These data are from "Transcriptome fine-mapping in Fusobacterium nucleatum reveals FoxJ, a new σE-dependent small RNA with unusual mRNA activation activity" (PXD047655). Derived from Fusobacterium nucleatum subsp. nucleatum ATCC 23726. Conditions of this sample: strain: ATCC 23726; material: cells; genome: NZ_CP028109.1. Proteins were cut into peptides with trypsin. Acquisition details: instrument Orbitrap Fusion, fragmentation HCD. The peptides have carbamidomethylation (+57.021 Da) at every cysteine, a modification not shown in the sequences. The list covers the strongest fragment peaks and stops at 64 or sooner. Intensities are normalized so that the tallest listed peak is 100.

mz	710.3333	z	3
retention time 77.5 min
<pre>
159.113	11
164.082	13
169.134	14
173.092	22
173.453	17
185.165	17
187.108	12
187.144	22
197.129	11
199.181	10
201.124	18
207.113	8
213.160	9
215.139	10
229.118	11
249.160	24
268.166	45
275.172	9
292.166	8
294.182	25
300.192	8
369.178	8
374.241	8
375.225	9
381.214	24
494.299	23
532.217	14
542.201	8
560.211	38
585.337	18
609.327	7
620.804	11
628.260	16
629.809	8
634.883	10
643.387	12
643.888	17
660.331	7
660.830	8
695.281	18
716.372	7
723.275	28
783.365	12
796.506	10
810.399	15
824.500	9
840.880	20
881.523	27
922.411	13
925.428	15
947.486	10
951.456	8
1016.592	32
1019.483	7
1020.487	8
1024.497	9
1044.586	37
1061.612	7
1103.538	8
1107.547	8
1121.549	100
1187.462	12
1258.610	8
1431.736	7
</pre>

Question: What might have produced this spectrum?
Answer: ATLYDGSYHPVDSNDLSFK (99%)

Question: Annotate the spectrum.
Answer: 1121.549 = y10; 268.166 = b3-H2O; 294.182 = y2; 381.214 = y3; 494.299 = y4; 173.092 = b2; 840.880 = y15(2+); 628.260 = int. PVDSND; 810.399 = y7; 925.428 = y8; 922.411 = y16(2+); 783.365 = y14(2+); 620.804 = y11-H2O(2+); 1024.497 = y9; 1258.610 = y11; 629.809 = y11(2+); 1103.538 = y10-H2O; 609.327 = y5

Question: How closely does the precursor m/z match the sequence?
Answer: Theory gives m/z 710.3322; the error is then +1.5 ppm.

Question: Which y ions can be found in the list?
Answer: y2, y3, y4, y5, y7, y8, y9, y10, y11, y14, y15 and y16.